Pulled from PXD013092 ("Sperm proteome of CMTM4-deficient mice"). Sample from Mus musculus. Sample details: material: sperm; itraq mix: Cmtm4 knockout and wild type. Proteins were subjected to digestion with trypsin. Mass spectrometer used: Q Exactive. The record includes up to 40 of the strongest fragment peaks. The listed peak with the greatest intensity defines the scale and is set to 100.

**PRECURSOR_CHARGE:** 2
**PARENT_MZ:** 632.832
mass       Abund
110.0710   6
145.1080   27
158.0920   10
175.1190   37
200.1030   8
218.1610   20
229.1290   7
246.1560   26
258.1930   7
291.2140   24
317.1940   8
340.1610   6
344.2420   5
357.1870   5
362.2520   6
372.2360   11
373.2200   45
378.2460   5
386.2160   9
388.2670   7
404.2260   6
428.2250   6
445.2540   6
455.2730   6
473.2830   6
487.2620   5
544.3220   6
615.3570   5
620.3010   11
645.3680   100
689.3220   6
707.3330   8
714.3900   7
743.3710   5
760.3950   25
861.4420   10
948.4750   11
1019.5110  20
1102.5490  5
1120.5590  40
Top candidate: (+144.10)-TASTN(+0.98)SIAQAR, probability 99%
Monoisotopic mass: 1263.6541 Da
Explained intensity: 66%
Bond coverage: 9 of 10
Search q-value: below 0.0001
Organism: Mus musculus
Measured neutral mass: 1263.649 Da
Fragment assignments:
tag ion 145.1080
y_1-NH3 158.0920
y_1 175.1190
int AQ 200.1030
a_1 218.1610
y_2-NH3 229.1290
b_1 246.1560
b_2 317.1940
y_3-NH3 357.1870
b_3-H2O 386.2160
b_3 404.2260
y_4-NH3 428.2250
y_4 445.2540
b_4-H2O 487.2620
b_5 620.3010
y_6 645.3680
b_6-H2O 689.3220
b_6 707.3330
y_7-NH3 743.3710
y_7 760.3950
y_8 861.4420
y_9 948.4750
b_9 1019.5110